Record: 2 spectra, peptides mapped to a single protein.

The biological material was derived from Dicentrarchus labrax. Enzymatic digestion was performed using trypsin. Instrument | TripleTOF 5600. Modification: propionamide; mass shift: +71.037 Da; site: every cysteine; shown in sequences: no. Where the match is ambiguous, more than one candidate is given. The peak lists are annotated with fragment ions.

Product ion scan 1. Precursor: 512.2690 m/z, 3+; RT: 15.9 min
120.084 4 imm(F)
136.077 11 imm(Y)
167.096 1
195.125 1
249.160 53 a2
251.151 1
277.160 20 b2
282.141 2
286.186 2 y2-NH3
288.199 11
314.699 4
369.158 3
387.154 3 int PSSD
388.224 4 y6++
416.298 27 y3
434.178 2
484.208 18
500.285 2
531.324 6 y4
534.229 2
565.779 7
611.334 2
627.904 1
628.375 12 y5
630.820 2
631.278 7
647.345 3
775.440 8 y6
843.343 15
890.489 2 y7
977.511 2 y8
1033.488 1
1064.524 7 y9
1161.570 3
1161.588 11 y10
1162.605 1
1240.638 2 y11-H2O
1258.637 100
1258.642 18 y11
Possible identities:
- LYPPSSDFPDLRK	99%

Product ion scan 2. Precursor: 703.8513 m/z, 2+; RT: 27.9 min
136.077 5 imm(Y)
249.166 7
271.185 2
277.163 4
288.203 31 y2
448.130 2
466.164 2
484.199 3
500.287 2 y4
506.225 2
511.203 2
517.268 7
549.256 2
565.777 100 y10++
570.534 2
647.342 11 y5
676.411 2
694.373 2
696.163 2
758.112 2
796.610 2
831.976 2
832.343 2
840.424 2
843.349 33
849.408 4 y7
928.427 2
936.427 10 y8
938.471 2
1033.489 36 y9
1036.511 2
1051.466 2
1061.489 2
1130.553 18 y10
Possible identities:
- LYPPSSDFPDLR	99%

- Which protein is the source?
  Creatine kinase S-type, mitochondrial (ckmt2a, A0A8C4E240).

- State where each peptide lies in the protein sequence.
  LYPPSSDFPDLR (66-77), LYPPSSDFPDLRK (66-78).

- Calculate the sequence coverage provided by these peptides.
  3% (13 of 437 residues).